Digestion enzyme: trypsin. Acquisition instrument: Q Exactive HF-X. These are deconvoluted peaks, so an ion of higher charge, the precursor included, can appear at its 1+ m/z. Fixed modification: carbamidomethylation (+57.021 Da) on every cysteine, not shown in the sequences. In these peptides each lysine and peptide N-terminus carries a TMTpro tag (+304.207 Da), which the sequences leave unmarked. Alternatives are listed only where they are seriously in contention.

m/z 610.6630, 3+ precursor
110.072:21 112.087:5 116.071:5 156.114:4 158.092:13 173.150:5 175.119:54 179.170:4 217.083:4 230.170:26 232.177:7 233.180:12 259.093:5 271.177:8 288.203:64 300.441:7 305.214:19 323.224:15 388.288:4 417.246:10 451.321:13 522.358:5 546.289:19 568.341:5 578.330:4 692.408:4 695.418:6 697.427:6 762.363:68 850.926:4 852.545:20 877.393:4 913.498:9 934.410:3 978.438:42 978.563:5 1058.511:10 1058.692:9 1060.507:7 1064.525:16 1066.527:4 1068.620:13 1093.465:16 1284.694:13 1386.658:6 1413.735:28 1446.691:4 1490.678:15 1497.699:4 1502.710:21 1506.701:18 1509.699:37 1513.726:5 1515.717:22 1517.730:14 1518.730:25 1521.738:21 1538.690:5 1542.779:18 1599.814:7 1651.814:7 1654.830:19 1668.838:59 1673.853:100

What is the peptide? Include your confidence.
#1 KDTDSEEEIR - confident, 99%

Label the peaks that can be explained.
y1 175.119; y2 288.203; y3 417.246; y4 546.289; y6 762.363; y7 877.393; y8 978.438; y9 1093.465; b2 852.545; b4 1068.620; b5 2+ 578.330; b6 1284.694; b7 1413.735; b8 1542.779; y1-NH3 158.092; y2-NH3 271.177; R-NH3 immonium 112.087; tag ion 305.214

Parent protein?
Calmodulin-1 (CALM1, P0DP23), residues 78 to 87.

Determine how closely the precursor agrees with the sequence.
Using the theoretical m/z of 610.6627, one obtains an error of +0.4 ppm.

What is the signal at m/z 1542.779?
The ion b8 gives the peak at m/z 1542.779; it corresponds to the first 8 residues (KDTDSEEE), charge 1+.